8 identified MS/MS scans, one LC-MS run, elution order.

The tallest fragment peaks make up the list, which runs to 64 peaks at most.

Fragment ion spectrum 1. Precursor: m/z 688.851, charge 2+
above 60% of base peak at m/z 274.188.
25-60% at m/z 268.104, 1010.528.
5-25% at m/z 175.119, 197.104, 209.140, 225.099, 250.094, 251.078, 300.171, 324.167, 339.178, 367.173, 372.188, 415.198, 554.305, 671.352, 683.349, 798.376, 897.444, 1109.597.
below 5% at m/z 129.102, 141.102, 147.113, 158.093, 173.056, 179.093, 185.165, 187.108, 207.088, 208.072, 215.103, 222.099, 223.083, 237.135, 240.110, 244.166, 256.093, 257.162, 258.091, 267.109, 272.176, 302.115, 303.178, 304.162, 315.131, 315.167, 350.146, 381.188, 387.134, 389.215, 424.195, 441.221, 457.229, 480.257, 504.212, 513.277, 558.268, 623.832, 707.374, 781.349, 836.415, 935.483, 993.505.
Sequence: (+43.01)-SHVIVDEIHER
Confidence: very high
Could also be: none
Modifications: carbamylation on the N-terminus
Matched peaks: {"y1": 175.119, "y2": 304.162, "y3": 441.221, "y4": 554.305, "y5": 683.349, "y6": 798.376, "y7": 897.444, "y8": 1010.528, "y9": 1109.597, "y10 2+": 623.832, "b2": 268.104, "b3": 367.173, "b4": 480.257, "y1-NH3": 158.093, "y3-NH3": 424.195, "y6-NH3": 781.349, "y8-NH3": 993.505, "b2-H2O": 250.094, "a2": 240.110, "a3": 339.178, "internal-VD-CO": 187.108, "internal-HV-CO": 209.140, "internal-VD": 215.103, "internal-HV": 237.135, "internal-HE": 267.109, "internal-IVDE": 457.229}

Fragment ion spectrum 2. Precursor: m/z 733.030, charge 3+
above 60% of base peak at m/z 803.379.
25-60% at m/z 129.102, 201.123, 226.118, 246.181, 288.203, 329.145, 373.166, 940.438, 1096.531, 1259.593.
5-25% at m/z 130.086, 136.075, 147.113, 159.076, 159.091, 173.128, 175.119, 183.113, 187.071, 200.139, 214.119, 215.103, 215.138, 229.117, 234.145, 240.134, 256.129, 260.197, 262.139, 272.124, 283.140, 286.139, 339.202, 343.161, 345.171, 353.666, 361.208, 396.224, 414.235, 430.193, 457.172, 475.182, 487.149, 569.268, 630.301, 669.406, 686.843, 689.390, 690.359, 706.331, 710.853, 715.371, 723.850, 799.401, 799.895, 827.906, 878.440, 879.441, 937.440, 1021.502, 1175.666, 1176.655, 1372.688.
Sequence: GGVDLTGPQLYGVHPHGSYSR
Confidence: very high
Could also be: none
Modifications: none
Matched peaks: {"y1": 175.119, "y5": 569.268, "y6": 706.331, "y6 2+": 353.666, "y7": 803.379, "y8": 940.438, "y10": 1096.531, "y11": 1259.593, "y11 2+": 630.301, "y12": 1372.688, "y12 2+": 686.843, "y14 2+": 799.401, "y15 2+": 827.906, "y16 2+": 878.440, "b3": 214.119, "b4": 329.145, "y9-H2O": 1021.502, "internal-TGP": 256.129, "internal-GVD": 272.124, "internal-GPQ": 283.140, "internal-PQL": 339.202, "internal-GPQL": 396.224, "imm Y": 136.075}

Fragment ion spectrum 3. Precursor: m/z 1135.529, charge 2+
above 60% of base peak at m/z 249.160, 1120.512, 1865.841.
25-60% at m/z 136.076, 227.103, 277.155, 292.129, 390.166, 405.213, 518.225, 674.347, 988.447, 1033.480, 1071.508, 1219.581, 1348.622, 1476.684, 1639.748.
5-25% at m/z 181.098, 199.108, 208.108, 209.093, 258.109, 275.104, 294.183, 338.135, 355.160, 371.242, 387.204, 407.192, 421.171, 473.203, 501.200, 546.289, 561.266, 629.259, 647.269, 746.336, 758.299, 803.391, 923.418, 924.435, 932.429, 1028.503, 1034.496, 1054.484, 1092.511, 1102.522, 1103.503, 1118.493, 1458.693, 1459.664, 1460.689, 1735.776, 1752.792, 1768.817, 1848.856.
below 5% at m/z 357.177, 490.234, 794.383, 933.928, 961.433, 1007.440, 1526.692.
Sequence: LYQPEYQEVSTEEQREEI
Confidence: very high
Could also be: none
Modifications: none
Matched peaks: {"y4": 546.289, "y5": 674.347, "y6": 803.391, "y7": 932.429, "y8": 1033.480, "y9": 1120.512, "y10": 1219.581, "y11": 1348.622, "y12": 1476.684, "y13": 1639.748, "y15": 1865.841, "b2": 277.155, "b3": 405.213, "y12-NH3": 1459.664, "y16-H2O 2+": 988.447, "b3-H2O": 387.204, "a2": 249.160, "internal-PE-CO": 199.108, "internal-PE-H2O": 209.093, "internal-PE": 227.103, "internal-QE": 258.109, "internal-YQ": 292.129, "internal-QPE": 355.160, "internal-QEV": 357.177, "internal-PEY": 390.166, "internal-EYQ": 421.171, "internal-YQPE": 518.225, "internal-PEYQE": 647.269, "internal-PEYQEV": 746.336, "imm Y": 136.076}

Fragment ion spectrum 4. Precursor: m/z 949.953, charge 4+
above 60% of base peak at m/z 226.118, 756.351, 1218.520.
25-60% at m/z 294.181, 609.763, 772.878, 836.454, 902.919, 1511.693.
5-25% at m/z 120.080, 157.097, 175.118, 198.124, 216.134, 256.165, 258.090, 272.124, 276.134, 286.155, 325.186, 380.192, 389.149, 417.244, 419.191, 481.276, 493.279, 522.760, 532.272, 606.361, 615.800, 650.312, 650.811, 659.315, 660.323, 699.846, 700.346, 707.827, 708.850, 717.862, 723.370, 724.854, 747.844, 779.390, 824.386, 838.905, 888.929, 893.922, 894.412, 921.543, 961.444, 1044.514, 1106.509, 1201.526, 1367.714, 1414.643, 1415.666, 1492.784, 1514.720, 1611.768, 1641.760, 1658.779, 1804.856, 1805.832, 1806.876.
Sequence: VGVPQPPSEGPITHQWSVQMEPPVPC(+57.02)HYEDLER as its M+1 isotope
Confidence: high
Could also be: none
Modifications: carbamidomethylation on C26
Matched peaks: {"y1": 175.118, "y3": 417.244, "y4": 532.272, "y6": 824.386, "y7": 961.444, "y9": 1218.520, "y9 2+": 609.763, "y11": 1414.643, "y11 2+": 707.827, "y12": 1511.693, "y12 2+": 756.351, "b2": 157.097, "b3": 256.165, "b5": 481.276, "y2-H2O": 286.155, "y12-NH3 2+": 747.844, "y23-H2O 2+": 1415.666, "internal-PPV": 294.181, "internal-VPQ": 325.186, "internal-QME": 389.149}

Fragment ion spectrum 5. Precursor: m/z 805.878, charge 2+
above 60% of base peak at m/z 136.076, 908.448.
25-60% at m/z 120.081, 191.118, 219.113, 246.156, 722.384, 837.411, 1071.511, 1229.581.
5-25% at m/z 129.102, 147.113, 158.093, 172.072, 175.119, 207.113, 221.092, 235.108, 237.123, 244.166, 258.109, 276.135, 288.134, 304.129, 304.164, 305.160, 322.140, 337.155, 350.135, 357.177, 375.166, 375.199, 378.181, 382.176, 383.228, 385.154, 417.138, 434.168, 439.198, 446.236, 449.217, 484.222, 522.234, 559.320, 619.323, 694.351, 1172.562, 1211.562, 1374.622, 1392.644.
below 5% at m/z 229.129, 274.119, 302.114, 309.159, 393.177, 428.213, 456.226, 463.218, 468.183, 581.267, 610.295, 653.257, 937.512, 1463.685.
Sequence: FAYGTYADYLAEAR
Confidence: very high
Could also be: none
Modifications: none
Matched peaks: {"y1": 175.119, "y2": 246.156, "y3": 375.199, "y4": 446.236, "y5": 559.320, "y6": 722.384, "y7": 837.411, "y8": 908.448, "y9": 1071.511, "y10": 1172.562, "y11": 1229.581, "y12": 1392.644, "y13": 1463.685, "b2": 219.113, "b3": 382.176, "b4": 439.198, "y1-NH3": 158.093, "y2-NH3": 229.129, "y11-H2O": 1211.562, "y12-H2O": 1374.622, "b5-H2O": 522.234, "a2": 191.118, "internal-AY-CO": 207.113, "internal-YG": 221.092, "internal-AY": 235.108, "internal-YGT-H2O": 304.129, "internal-YGT": 322.140, "internal-YAD": 350.135, "internal-AYGT": 393.177, "internal-ADYL": 463.218, "imm F": 120.081, "imm Y": 136.076}

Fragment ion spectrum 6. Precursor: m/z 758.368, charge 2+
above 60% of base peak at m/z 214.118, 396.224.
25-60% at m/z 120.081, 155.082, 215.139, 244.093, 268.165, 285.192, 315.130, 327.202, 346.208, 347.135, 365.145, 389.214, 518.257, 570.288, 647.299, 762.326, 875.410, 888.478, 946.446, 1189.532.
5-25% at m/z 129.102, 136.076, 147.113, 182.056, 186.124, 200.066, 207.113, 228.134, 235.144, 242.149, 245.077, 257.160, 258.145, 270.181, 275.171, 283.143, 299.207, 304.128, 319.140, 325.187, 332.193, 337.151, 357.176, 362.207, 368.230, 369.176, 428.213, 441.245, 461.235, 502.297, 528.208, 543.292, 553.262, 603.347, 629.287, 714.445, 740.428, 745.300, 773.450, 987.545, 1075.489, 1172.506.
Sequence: (+43.01)-GLINEALDEGDAQK
Confidence: very high
Could also be: none
Modifications: carbamylation on the N-terminus
Matched peaks: {"y1": 147.113, "y2": 275.171, "y3": 346.208, "y4": 461.235, "y5": 518.257, "y6": 647.299, "y7": 762.326, "y8": 875.410, "y9": 946.446, "y10": 1075.489, "y11": 1189.532, "b2": 214.118, "b3": 327.202, "b4": 441.245, "b5": 570.288, "y1-H2O": 129.102, "y2-H2O": 257.160, "y2-NH3": 258.145, "y6-H2O": 629.287, "y7-NH3": 745.300, "y11-NH3": 1172.506, "b5-NH3": 553.262, "a2": 186.124, "a3": 299.207, "internal-IN": 228.134, "internal-NE": 244.093, "internal-DE": 245.077, "internal-NEA": 315.130, "internal-INE": 357.176, "internal-INEA": 428.213}

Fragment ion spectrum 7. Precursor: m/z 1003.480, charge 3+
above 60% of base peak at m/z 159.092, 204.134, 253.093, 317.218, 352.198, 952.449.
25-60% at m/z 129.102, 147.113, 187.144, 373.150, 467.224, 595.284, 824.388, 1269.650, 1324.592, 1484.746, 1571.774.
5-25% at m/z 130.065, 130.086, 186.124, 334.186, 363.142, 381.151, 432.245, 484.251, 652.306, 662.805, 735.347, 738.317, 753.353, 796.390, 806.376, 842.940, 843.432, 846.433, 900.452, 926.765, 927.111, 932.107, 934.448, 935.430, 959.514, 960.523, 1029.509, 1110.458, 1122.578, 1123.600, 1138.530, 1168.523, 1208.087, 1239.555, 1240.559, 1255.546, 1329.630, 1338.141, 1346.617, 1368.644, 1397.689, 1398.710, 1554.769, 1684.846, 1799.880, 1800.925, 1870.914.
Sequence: TLHDQGTAQWADLSSQFYLREEDIGK
Confidence: high
Could also be: none
Modifications: none
Matched peaks: {"y1": 147.113, "y2": 204.134, "y3": 317.218, "y4": 432.245, "y7": 846.433, "y8": 959.514, "y9": 1122.578, "y10": 1269.650, "y12": 1484.746, "y13": 1571.774, "y14": 1684.846, "y14 2+": 842.940, "y15": 1799.880, "y15 2+": 900.452, "y16": 1870.914, "y24 3+": 932.107, "b3": 352.198, "b4": 467.224, "b5": 595.284, "b6": 652.306, "b7": 753.353, "b8": 824.388, "b9": 952.449, "b10": 1138.530, "b12": 1324.592, "b12 2+": 662.805, "b15 2+": 806.376, "b23 2+": 1346.617, "y1-H2O": 129.102, "y1-NH3": 130.086, "y2-H2O": 186.124, "b3-H2O": 334.186, "b7-H2O": 735.347, "b9-H2O": 934.448, "b9-NH3": 935.430, "a2": 187.144, "a8": 796.390, "internal-HD": 253.093, "internal-WAD": 373.150, "internal-HDQ": 381.151, "imm W": 159.092, "y8 isotope": 960.523}

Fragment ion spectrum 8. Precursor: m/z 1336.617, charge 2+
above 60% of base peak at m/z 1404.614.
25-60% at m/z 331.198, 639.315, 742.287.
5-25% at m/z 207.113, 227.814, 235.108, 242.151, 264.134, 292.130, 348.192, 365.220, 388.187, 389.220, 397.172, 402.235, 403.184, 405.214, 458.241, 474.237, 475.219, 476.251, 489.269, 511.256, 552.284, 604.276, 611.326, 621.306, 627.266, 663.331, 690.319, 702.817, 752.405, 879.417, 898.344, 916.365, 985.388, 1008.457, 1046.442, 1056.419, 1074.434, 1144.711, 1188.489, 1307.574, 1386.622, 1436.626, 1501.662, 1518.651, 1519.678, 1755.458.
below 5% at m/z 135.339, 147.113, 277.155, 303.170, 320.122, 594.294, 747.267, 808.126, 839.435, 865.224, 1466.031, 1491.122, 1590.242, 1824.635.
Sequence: SFLQYISSEVNPPSDETDSSSAPSK
Confidence: very high
Could also be: none
Modifications: none
Matched peaks: {"y1": 147.113, "y3": 331.198, "y4": 402.235, "y5": 489.269, "y7": 663.331, "y9": 879.417, "y10": 1008.457, "y13": 1307.574, "y14": 1404.614, "y14 2+": 702.817, "y15": 1518.651, "b2": 235.108, "b3": 348.192, "b4": 476.251, "b5": 639.315, "b6": 752.405, "b7": 839.435, "b4-H2O": 458.241, "b5-H2O": 621.306, "a2": 207.113, "internal-LQ": 242.151, "internal-QY-CO": 264.134, "internal-YI": 277.155, "internal-QY": 292.130, "internal-FLQ": 389.220, "internal-PPSD": 397.172, "internal-SSEV": 403.184, "internal-LQY": 405.214, "internal-FLQY": 552.284, "internal-PPSDET": 627.266}

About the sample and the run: Species of origin: Homo sapiens. Experimental condition: clinical group: histologically normal; time: adult; material: monocytes; extract: basic reversed-phase peptide fractionation; method: basic reversed-phase fractionation, LTQ Orbitrap Elite; fraction: 27. Which fragmentation method? HCD.